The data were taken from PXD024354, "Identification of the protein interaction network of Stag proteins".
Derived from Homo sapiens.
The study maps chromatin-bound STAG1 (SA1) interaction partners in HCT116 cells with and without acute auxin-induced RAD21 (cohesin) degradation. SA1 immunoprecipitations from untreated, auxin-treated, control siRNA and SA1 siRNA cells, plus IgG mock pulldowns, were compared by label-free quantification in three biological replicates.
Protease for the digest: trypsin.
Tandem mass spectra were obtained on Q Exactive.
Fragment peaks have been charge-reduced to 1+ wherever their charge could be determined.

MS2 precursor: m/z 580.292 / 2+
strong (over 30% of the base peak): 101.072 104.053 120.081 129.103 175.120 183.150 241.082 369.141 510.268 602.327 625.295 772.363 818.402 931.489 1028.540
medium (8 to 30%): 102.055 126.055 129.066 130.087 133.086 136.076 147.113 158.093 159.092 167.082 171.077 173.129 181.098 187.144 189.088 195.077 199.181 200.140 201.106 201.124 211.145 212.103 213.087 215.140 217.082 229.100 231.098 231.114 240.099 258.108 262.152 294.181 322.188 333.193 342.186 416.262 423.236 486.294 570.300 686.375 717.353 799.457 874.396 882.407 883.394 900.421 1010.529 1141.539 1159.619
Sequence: MPITDADQIR (confidence 99%)
Protein's organism: Homo sapiens; Observed mass: 1158.569 Da
Identified fragments: 818.402 y7 | 175.120 y1 | 101.072 Imm-Q | 931.489 y8 | 104.053 Imm-M | 602.327 y5 | 1028.540 y9 | 717.353 y6 | 342.186 b3 | 416.262 y3 | 201.106 a2 | 158.093 y1-17 | 229.100 b2 | 1010.529 y9-18